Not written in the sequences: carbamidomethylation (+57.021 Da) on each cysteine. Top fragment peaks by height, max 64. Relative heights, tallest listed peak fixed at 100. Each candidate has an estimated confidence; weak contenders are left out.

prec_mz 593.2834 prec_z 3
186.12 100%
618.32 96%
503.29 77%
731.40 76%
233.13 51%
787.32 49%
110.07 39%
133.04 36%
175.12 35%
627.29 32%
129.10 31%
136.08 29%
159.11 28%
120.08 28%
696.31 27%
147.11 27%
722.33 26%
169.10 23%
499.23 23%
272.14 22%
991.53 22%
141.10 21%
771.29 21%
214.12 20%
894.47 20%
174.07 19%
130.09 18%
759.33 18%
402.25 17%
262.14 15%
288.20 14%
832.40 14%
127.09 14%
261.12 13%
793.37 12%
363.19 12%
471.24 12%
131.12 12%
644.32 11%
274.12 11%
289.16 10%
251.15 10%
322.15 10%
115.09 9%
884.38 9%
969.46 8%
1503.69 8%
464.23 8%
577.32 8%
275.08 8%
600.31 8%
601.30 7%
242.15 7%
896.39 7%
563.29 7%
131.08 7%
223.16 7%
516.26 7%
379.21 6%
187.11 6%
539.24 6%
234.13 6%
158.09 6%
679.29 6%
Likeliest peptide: TM[+15.9949]HIQCPYLDTINR
Confidence: secure, 99%
Mods: oxidation on M2
Molecular formula: C75H120N22O24S2
Precursor mass error: -0.2 ppm
Explained intensity: 57%
Observed mass: 1776.828 Da
Residues the ladder does not order: T1-I4
Assigned peaks:
186.12 100% unassigned
618.32 96% y5
503.29 77% y4
731.40 76% y6
233.13 51% int PY-CO
787.32 49% b6
110.07 39% imm. H
133.04 36% imm. C(cam)
175.12 35% y1
627.29 32% b5
129.10 31% unassigned
136.08 29% imm. Y
159.11 28% unassigned
120.08 28% unassigned
696.31 27% unassigned
147.11 27% unassigned
722.33 26% unassigned
169.10 23% unassigned
499.23 23% b4
272.14 22% y2-NH3
991.53 22% y8
141.10 21% unassigned
771.29 21% unassigned
214.12 20% unassigned
894.47 20% y7
174.07 19% unassigned
130.09 18% unassigned
759.33 18% a6
402.25 17% y3
262.14 15% unassigned
288.20 14% unassigned
832.40 14% unassigned
127.09 14% unassigned
261.12 13% int PY
793.37 12% b13-H2O++
363.19 12% unassigned
471.24 12% a4
131.12 12% unassigned
644.32 11% unassigned
274.12 11% unassigned
289.16 10% y2
251.15 10% int HI
322.15 10% b3-CH4SO
115.09 9% unassigned
884.38 9% b7
969.46 8% unassigned
1503.69 8% unassigned
464.23 8% unassigned
577.32 8% unassigned
275.08 8% unassigned
600.31 8% y5-H2O
601.30 7% y5-NH3
242.15 7% int IQ
896.39 7% unassigned
563.29 7% b5-CH4SO
131.08 7% unassigned
223.16 7% int HI-CO
516.26 7% unassigned
379.21 6% int HIQ
187.11 6% unassigned
539.24 6% int HIQC
234.13 6% unassigned
158.09 6% y1-NH3
679.29 6% unassigned

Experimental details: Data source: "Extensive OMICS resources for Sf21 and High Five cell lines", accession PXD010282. The study covers Spodoptera frugiperda and Trichoplusia ni. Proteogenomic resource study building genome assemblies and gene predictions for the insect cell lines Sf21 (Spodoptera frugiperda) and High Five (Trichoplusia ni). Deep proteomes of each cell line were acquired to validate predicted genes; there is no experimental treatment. Conditions of this sample: strain: Sf21; material: cells; extract: tryptic peptides, high pH reversed-phase prefractionated; method: MaxQuant Andromeda peak list, HCD FTMS. Protein cleavage by trypsin. These are deconvoluted peaks, so an ion of higher charge, the precursor included, can appear at its 1+ m/z.